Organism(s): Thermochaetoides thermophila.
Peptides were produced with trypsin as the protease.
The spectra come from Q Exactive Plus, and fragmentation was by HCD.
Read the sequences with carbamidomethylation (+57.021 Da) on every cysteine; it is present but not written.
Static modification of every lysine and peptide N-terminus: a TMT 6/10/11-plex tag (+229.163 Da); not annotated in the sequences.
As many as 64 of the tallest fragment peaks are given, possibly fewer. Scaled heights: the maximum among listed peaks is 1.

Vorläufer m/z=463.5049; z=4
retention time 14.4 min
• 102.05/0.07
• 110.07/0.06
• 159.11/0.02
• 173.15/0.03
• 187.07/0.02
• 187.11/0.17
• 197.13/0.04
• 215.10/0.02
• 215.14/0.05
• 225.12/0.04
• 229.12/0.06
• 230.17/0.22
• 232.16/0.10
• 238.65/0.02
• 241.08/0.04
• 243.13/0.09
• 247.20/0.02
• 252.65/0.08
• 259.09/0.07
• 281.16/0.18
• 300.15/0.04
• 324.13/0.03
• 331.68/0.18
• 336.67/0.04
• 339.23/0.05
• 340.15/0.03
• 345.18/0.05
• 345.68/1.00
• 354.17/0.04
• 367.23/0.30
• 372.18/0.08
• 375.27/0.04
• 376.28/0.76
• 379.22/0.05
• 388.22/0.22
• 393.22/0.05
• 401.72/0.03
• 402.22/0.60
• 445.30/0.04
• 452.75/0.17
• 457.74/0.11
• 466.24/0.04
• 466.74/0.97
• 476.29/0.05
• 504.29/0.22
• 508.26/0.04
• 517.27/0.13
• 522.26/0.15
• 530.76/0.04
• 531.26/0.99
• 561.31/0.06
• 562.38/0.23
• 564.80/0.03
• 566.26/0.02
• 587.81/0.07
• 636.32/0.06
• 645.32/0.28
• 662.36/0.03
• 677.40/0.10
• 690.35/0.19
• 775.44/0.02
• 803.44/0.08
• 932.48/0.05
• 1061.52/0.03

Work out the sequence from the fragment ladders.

The precursor, m/z 463.5049 with charge state 4+, has neutral mass 1849.990 Da.

y ions: C-terminus first, starting mass water plus a proton (19.018):
y1 376.28: +357.26 = K(+229.16)
y3 562.38: +186.10 = a gap consistent with S + V
y4 677.40: +115.02 = D
From the end of the y ladder to the whole peptide (MH+): 1173.60 = an unassigned stretch

The b ions, taken from the N-terminus, build up from a proton (1.007):
b1 367.23: +366.22 = H with the terminal +229.16
b2 504.29: +137.06 = H
b3 561.31: +57.02 = G
b4 690.35: +129.04 = E
b5 803.44: +113.09 = L/I
b6 932.48: +129.04 = E
b7 1061.52: +129.04 = E

The complement of y 677.40 lies 113.09 from b 1061.52: L/I

Combined: HHGELEELD(186.10 Da)K. These steps give only the mass of each gap. I and L are not distinguished.

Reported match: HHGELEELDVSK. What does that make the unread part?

VS weighs 186.100, for the gap of 186.10.
The peptide's calculated mass is 1849.994 Da.

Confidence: 99%
Matched peaks:
- y1, 376.28
- y2²⁺, 232.16
- y3, 562.38
- y4, 677.40
- b1, 367.23
- b2, 504.29
- b2²⁺, 252.65
- b3, 561.31
- b3²⁺, 281.16
- b4, 690.35
- b4²⁺, 345.68
- b5, 803.44
- b5²⁺, 402.22
- b6, 932.48
- b6²⁺, 466.74
- b7, 1061.52
- b7²⁺, 531.26
- b8²⁺, 587.81
- b9²⁺, 645.32
- y2-H2O, 445.30
- b4-H2O²⁺, 336.67
- b5-H2O²⁺, 393.22
- b6-H2O²⁺, 457.74
- b7-H2O²⁺, 522.26
- b9-H2O²⁺, 636.32
- a1, 339.23
- a2, 476.29
- a4, 662.36
- a5, 775.44
- internal VS-CO, 159.11
- internal GE, 187.07
- internal VS, 187.11
- internal DV, 215.10
- internal EL-CO, 215.14
- internal EL-H2O, 225.12
- internal LD, 229.12
- internal EE-H2O, 241.08
- internal EL, 243.13
- internal EE, 259.09
- internal GEL, 300.15
- internal HGE, 324.13
- internal ELE-H2O, 354.17
- internal ELE, 372.18
- imm E, 102.05
- imm H, 110.07
- tag ion, 230.17